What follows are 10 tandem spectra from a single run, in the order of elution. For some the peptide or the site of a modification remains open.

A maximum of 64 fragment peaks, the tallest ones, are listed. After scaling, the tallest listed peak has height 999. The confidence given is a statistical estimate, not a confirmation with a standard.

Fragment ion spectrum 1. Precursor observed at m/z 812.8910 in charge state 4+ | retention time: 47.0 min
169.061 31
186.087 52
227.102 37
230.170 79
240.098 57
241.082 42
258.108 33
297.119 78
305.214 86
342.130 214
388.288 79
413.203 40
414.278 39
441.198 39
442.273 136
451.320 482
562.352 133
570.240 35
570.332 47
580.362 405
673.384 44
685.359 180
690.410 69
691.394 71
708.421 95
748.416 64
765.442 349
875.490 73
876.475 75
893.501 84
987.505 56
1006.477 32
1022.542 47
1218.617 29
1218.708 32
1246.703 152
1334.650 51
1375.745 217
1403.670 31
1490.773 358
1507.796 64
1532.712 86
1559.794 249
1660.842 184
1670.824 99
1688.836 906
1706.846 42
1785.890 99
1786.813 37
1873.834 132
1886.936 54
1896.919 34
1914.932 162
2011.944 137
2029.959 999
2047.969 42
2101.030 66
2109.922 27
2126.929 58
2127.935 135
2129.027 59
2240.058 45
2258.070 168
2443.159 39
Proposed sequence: (+304.21)-HQDEK(+304.21)EDS(+79.97)EPEDVEQGQEK(+304.21) (99%)
Labelled peaks:
186.087 → QG internal
227.102 → EP internal
240.098 → EQ-H2O internal
258.108 → EQ internal
305.214 → intact tag
342.130 → PED internal
414.278 → a1
441.198 → PEDV internal
442.273 → b1
451.320 → y1
562.352 → y2-H2O
570.240 → PEDVE internal
570.332 → b2
580.362 → y2
685.359 → b3
690.410 → y3-H2O
691.394 → y3-NH3
708.421 → y3
748.416 → y4-NH3
765.442 → y4
875.490 → y5-H2O
876.475 → y5-NH3
893.501 → y5
1022.542 → y6
1218.617 → y8-H2O
1218.708 → a5
1246.703 → b5
1375.745 → b6
1490.773 → b7
1559.794 → b8-H3PO4
1688.836 → b9-H3PO4
1785.890 → b10-H3PO4
1786.813 → b9
1914.932 → b11-H3PO4
2029.959 → b12-H3PO4
2109.922 → b12-H2O
2127.935 → b12
2129.027 → b13-H3PO4
2258.070 → b14-H3PO4
2443.159 → b16-H3PO4

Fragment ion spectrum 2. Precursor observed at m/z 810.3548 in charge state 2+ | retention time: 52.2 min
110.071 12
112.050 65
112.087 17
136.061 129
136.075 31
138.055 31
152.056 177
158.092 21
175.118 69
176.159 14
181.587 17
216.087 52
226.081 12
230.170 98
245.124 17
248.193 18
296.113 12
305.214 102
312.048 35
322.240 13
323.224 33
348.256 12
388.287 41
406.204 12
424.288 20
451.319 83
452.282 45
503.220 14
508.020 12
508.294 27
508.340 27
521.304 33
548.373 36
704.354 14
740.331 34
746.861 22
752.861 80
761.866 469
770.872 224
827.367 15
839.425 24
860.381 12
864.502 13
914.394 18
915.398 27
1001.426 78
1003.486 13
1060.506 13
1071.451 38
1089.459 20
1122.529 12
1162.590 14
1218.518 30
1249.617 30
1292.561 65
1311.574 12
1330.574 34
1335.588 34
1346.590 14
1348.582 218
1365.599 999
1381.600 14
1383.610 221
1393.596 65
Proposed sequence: (+304.21)-FS(+79.97)SSSGYGGGSSR (90%)
Labelled peaks:
112.087 → imm(R-NH3)
136.075 → imm(Y)
158.092 → y1-NH3
175.118 → y1
245.124 → y2-NH3
305.214 → intact tag
406.204 → y4
424.288 → a1
452.282 → b1
503.220 → y6-NH3
521.304 → b2-H3PO4
740.331 → y8
827.367 → y9
839.425 → b6-H3PO4
914.394 → y10
1001.426 → y11

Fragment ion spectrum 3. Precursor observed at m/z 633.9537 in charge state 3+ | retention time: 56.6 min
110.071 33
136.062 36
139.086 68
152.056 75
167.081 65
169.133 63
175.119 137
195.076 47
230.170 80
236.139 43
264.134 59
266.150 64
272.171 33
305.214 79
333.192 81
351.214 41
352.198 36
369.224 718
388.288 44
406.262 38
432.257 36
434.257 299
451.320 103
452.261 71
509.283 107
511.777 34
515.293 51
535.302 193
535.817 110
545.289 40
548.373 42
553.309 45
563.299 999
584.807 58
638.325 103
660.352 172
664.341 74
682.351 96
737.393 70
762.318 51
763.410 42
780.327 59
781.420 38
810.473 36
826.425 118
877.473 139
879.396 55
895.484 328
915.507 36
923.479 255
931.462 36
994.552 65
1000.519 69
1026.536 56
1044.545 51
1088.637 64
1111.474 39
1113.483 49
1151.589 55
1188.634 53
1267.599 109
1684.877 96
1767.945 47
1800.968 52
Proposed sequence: (+304.21)-EEPPS(+79.97)PVETT(+79.97)PPR (98%)
Labelled peaks:
175.119 → y1
272.171 → y2
305.214 → intact tag
351.214 → y3-H2O
352.198 → y3-NH3
369.224 → y3
406.262 → a1
434.257 → b1
452.261 → y4-H3PO4
535.302 → a2
545.289 → b2-H2O
553.309 → y5-H3PO4
563.299 → b2
660.352 → b3
682.351 → y6-H3PO4
762.318 → y6-H2O
780.327 → y6
781.420 → y7-H3PO4
826.425 → b5-H3PO4
879.396 → y7
923.479 → b6-H3PO4
1151.589 → b8-H3PO4

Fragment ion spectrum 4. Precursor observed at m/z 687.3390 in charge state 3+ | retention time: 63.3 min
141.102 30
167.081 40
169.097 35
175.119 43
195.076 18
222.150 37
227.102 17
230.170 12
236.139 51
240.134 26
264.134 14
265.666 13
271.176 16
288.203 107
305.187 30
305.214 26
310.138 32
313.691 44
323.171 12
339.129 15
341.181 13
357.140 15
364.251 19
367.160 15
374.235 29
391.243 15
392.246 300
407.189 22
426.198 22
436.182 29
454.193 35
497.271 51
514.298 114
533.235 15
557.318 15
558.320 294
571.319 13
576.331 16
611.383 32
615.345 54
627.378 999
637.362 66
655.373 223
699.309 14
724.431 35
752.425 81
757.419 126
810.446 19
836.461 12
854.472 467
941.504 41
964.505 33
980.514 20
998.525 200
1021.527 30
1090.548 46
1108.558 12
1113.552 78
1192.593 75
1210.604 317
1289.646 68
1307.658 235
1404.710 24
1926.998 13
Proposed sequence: (+304.21)-SPS(+79.97)PPPDGSPAATPEIR (98%)
Labelled peaks:
141.102 → PA-CO internal
169.097 → PA internal
175.119 → y1
227.102 → PE internal
240.134 → PAA internal
271.176 → y2-NH3
288.203 → y2
305.214 → intact tag
310.138 → PPD internal
341.181 → PAAT internal
357.140 → PDGS internal
364.251 → a1
367.160 → PPDG internal
392.246 → b1
407.189 → PPPD internal
454.193 → PPDGS internal
497.271 → y4-NH3
514.298 → y4
558.320 → b3-H3PO4
615.345 → y5
655.373 → b4-H3PO4
752.425 → b5-H3PO4
757.419 → y7
836.461 → y8-H2O
854.472 → y8
941.504 → y9
964.505 → b7-H3PO4
980.514 → y10-H2O
998.525 → y10
1021.527 → b8-H3PO4
1108.558 → b9-H3PO4
1113.552 → y11
1192.593 → y12-H2O
1210.604 → y12
1289.646 → y13-H2O
1307.658 → y13
1404.710 → y14

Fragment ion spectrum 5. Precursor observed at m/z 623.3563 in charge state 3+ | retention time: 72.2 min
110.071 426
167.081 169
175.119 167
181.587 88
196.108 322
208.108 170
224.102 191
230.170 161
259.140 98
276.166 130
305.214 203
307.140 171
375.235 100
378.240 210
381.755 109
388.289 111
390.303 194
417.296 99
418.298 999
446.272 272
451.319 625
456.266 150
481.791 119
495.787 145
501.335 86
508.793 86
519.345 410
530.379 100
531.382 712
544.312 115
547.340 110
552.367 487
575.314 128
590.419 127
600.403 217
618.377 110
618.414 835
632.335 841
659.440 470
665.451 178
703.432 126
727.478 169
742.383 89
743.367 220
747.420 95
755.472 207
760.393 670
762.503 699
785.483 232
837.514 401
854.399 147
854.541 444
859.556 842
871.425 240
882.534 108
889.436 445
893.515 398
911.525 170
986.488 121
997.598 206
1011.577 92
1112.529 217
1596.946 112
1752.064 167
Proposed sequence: (+304.21)-ITVHSS(+79.97)PPLTK(+304.21) (50%); or (+304.21)-ITVHS(+79.97)SPPLTK(+304.21) (45%)
Labelled peaks, taking the likeliest candidate:
110.071 → imm(H)
305.214 → intact tag
378.240 → b4^2+
381.755 → y4^2+
390.303 → a1
418.298 → b1
451.319 → y1
456.266 → b6-H3PO4^2+
501.335 → b2-H2O
519.345 → b2
552.367 → y2
590.419 → a3
600.403 → b3-H2O
618.414 → b3
665.451 → y3
727.478 → a4
755.472 → b4
762.503 → y4
859.556 → y5
911.525 → b6-H3PO4

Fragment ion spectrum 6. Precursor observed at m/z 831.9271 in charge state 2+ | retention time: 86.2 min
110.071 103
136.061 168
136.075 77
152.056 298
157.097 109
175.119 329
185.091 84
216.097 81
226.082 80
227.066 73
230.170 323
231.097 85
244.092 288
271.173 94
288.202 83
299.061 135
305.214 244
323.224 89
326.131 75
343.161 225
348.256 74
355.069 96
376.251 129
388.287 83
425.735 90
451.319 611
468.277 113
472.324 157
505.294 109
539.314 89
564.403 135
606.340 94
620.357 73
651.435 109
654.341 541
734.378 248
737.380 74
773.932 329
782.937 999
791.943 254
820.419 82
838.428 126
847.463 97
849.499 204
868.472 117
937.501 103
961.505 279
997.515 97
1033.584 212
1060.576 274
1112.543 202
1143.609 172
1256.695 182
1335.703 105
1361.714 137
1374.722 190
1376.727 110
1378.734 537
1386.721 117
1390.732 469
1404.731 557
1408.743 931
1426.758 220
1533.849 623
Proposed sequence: (+304.21)-AETMTVS(+79.97)SLAIR (80%); or (+304.21)-AETMTVSS(+79.97)LAIR (20%)
Labelled peaks, taking the likeliest candidate:
175.119 → y1
271.173 → y2-NH3
288.202 → y2
305.214 → intact tag
348.256 → a1
376.251 → b1
472.324 → y4
505.294 → b2
606.340 → b3
737.380 → b4
782.937 → parent-H3PO4^2+
820.419 → b5-H2O
838.428 → b5
937.501 → b6
1060.576 → y10-H3PO4

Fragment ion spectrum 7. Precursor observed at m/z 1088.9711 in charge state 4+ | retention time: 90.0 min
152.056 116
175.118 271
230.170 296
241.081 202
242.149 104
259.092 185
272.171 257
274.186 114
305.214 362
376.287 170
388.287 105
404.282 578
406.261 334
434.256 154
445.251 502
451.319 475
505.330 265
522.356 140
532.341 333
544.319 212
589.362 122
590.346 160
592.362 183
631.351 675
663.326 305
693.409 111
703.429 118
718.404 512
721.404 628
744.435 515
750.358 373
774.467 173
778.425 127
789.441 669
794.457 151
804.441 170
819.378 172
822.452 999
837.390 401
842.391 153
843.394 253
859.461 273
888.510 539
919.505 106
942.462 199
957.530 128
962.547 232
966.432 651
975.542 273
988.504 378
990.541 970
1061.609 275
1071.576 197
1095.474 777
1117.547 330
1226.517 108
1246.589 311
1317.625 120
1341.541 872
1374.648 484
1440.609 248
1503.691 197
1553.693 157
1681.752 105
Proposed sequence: (+304.21)-ENDSSEEMDVLQASS(+79.97)PVSDDTTQEGAEEEDISVGNVR (60%); or (+304.21)-ENDSSEEMDVLQAS(+79.97)SPVSDDTTQEGAEEEDISVGNVR (15%); or (+304.21)-ENDSSEEMDVLQASSPVS(+79.97)DDTTQEGAEEEDISVGNVR (15%); or (+304.21)-ENDSSEEMDVLQASSPVSDDT(+79.97)TQEGAEEEDISVGNVR (5%)
Labelled peaks, taking the likeliest candidate:
175.118 → y1
241.081 → EE-H2O internal
242.149 → LQ internal
259.092 → EE internal
274.186 → y2
305.214 → intact tag
406.261 → a1
434.256 → b1
445.251 → y4
544.319 → y5
631.351 → y6
663.326 → b3
744.435 → y7
750.358 → b4
819.378 → b5-H2O
837.390 → b5
859.461 → y8
966.432 → b6
988.504 → y9
1095.474 → b7
1117.547 → y10
1226.517 → b8
1246.589 → y11
1317.625 → y12
1341.541 → b9
1374.648 → y13
1440.609 → b10
1503.691 → y14
1553.693 → b11
1681.752 → b12

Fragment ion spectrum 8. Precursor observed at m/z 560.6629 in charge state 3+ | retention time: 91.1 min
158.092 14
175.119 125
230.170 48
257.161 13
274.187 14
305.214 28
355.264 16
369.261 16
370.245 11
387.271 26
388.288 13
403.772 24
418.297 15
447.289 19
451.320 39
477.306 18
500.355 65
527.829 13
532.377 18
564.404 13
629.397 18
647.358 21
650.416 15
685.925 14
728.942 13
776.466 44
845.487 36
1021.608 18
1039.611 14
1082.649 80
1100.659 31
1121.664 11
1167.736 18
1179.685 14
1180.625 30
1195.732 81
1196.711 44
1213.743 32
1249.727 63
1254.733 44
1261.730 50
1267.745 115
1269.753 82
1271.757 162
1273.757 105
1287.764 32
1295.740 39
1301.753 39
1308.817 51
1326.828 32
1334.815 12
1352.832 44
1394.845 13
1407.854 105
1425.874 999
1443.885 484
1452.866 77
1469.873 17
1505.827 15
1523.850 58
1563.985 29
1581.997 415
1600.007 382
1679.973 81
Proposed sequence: (+304.21)-K(+304.21)S(+79.97)FEILVR (90%)
Labelled peaks:
158.092 → y1-NH3
175.119 → y1
257.161 → y2-NH3
274.187 → y2
305.214 → intact tag
369.261 → b1^2+
370.245 → y3-NH3
387.271 → y3
403.772 → b2-H3PO4^2+
477.306 → b3-H3PO4^2+
500.355 → y4
629.397 → y5
647.358 → b5^2+
776.466 → y6
845.487 → y7-H3PO4
1082.649 → b4-H3PO4
1180.625 → b4
1195.732 → b5-H3PO4
1308.817 → b6-H3PO4
1679.973 → parent

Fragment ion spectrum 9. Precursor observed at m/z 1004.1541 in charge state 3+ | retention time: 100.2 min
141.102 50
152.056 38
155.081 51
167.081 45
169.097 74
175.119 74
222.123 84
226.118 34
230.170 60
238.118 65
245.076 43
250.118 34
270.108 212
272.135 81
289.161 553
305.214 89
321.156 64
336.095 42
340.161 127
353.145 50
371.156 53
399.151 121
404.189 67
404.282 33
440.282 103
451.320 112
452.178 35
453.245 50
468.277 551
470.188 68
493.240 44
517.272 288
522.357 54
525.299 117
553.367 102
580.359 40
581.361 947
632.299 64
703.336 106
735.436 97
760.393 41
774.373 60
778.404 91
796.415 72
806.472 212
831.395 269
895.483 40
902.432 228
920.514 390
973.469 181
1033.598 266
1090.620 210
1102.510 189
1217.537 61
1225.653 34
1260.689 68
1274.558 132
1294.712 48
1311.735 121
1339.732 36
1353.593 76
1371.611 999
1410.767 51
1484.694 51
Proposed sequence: (+304.21)-YIPGANLGTS(+79.97)PALPGDEAAGAADLDNR (85%); or (+304.21)-YIPGANLGT(+79.97)SPALPGDEAAGAADLDNR (10%)
Labelled peaks, taking the likeliest candidate:
141.102 → PA-CO internal
155.081 → PG internal
169.097 → PA internal
175.119 → y1
226.118 → PGA internal
245.076 → DE internal
270.108 → PGD internal
272.135 → y2-NH3
289.161 → y2
305.214 → intact tag
336.095 → S(+79.97)PA internal
340.161 → PGAN internal
399.151 → PGDE internal
404.189 → y3
440.282 → a1
453.245 → PGANL internal
468.277 → b1
470.188 → PGDEA internal
517.272 → y4
553.367 → a2
581.361 → b2
632.299 → y5
703.336 → y6
735.436 → b4
774.373 → y7
806.472 → b5
831.395 → y8
902.432 → y9
920.514 → b6
973.469 → y10
1033.598 → b7
1090.620 → b8
1102.510 → y11
1217.537 → y12
1260.689 → b10-H3PO4
1274.558 → y13
1353.593 → y14-H2O
1371.611 → y14
1484.694 → y15

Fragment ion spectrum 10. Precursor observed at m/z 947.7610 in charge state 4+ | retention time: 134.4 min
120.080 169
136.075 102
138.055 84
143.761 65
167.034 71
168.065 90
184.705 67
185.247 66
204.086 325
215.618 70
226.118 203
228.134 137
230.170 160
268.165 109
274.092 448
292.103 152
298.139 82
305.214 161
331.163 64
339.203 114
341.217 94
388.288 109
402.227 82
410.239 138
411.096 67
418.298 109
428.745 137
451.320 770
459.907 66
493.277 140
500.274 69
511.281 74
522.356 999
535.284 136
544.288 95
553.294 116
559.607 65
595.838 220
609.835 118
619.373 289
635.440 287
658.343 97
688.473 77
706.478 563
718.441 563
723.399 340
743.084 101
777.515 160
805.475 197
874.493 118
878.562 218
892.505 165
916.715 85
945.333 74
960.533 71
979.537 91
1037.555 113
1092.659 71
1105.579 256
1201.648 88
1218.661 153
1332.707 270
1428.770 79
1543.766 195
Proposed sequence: (+304.21)-LSNVSSSGS(+79.97)INLLESPQLATLAEDVTAALAK(+304.21) (85%); or (+304.21)-LSNVSSS(+79.97)GSINLLESPQLATLAEDVTAALAK(+304.21) (10%)
Labelled peaks, taking the likeliest candidate:
226.118 → PQ internal
228.134 → IN internal
305.214 → intact tag
339.203 → PQL internal
341.217 → INL internal
410.239 → PQLA internal
418.298 → b1
451.320 → y1
522.356 → y2
619.373 → b3
635.440 → y3
706.478 → y4
718.441 → b4
777.515 → y5
805.475 → b5
874.493 → b6-H2O
878.562 → y6
892.505 → b6
979.537 → b7
1092.659 → y8
1105.579 → b9-H3PO4
1218.661 → b10-H3PO4
1332.707 → b11-H3PO4
1543.766 → b12

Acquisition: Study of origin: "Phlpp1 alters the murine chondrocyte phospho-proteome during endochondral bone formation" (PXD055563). Organism of origin: Mus musculus. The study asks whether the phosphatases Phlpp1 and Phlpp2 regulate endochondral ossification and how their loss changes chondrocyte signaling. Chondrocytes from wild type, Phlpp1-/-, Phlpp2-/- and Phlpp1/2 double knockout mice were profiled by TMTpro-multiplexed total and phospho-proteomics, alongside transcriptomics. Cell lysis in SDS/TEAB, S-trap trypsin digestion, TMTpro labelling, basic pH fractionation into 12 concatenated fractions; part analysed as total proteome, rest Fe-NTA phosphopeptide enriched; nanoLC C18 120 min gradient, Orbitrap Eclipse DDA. Recorded for this sample: material: chondrocytes; extract: phosphopeptide enriched (Fe-NTA); fraction: 07. enzyme=trypsin.